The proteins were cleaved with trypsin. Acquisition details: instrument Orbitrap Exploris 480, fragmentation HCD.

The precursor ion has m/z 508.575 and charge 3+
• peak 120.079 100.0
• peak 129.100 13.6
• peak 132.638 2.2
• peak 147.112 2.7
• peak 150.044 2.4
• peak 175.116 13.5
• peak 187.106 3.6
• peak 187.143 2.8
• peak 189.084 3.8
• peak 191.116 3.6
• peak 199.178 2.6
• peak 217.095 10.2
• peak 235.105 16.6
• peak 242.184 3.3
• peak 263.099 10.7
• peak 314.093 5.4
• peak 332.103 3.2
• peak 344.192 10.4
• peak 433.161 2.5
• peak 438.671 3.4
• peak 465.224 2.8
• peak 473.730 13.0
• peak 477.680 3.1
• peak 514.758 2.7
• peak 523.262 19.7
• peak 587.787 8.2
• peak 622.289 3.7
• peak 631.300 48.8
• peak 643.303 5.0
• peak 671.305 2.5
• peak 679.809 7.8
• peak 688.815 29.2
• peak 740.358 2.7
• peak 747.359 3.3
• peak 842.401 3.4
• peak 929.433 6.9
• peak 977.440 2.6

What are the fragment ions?
120.079 -> immonium F, 175.116 -> y1+, 187.106 -> VS internal, 235.105 -> a2+, 263.099 -> b2+, 314.093 -> DSE-H2O internal, 332.103 -> DSE internal, 344.192 -> y5++, 465.224 -> y8-NH3++, 473.730 -> y8++, 514.758 -> y9-NH3++, 523.262 -> y9++, 587.787 -> y10++, 622.289 -> y11-H2O++, 631.300 -> y11++, 679.809 -> y12-H2O++, 688.815 -> y12++, 842.401 -> y7-NH3+, 929.433 -> y8-NH3+

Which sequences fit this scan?
FDSEVSGDREVQR
Certainty: 99%

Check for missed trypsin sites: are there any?
Yes, 1: after R9.

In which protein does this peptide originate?
26S proteasome regulatory subunit 6A homolog B (RPT5B, O04019), residues 280 to 292 (not unique: other genes encoding it, 4).

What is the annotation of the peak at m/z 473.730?
The ion y8++ gives the peak at m/z 473.730; it corresponds to the last 8 residues (SGDREVQR), charge 2+.

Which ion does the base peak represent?
The peak at m/z 120.079 is the ion immonium F, which here means the immonium ion of phenylalanine.